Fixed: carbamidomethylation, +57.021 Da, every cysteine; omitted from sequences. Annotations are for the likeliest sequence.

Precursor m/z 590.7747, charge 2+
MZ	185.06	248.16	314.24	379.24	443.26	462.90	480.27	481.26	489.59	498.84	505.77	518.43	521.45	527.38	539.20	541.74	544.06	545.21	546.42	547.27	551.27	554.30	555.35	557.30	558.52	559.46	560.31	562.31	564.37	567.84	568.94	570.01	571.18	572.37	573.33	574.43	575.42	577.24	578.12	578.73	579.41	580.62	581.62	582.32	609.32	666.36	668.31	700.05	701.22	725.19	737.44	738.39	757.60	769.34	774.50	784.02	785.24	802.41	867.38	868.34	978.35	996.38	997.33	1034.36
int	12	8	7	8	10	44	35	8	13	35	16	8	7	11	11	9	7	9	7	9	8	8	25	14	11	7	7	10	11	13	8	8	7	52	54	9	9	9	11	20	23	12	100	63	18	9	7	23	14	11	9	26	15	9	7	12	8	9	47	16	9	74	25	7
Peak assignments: 185.06 is b2, 248.16 is y2, 314.24 is b3, 379.24 is y3, 443.26 is b4, 480.27 is y4, 481.26 is y4 iso1, 498.84 is y8²⁺, 554.30 is b5-H2O, 555.35 is y9²⁺, 572.37 is b5, 581.62 is parent-H2O²⁺, 609.32 is y5, 738.39 is y6, 802.41 is b7, 867.38 is y7, 868.34 is y7 iso1, 996.38 is y8, 997.33 is y8 iso1, 1034.36 is b9
First choice: ALEEEETMTK (almost certain)
Modifications: none
Formula: C48H81N11O21S
Monoisotopic mass: 1179.5329 Da
Explained intensity: 47%
Cleavages seen: 9 of 9
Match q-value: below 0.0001
Source protein: 26S proteasome non-ATPase regulatory subunit 14 (CGI_10020335, K1QWX0)
Residues: 259-268
Organism: Magallana gigas
Order taken from the database: none

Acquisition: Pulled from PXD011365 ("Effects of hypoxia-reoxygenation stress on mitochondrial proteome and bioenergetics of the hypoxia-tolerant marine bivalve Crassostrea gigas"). The specimen is from Magallana gigas. Gill mitochondria isolated; total proteins separated by 1D PAGE and in-gel trypsin digested (LTQ Orbitrap Classic), or phosphoproteins enriched with Pro-Q Diamond, short 1D PAGE cleanup, in-gel digestion, StageTips; C18 nanoLC, data-dependent CID MS/MS on LTQ Orbitrap Velos. The protein sample was treated with trypsin for digestion. Fragment masses are of low resolution, good to about 0.5 m/z.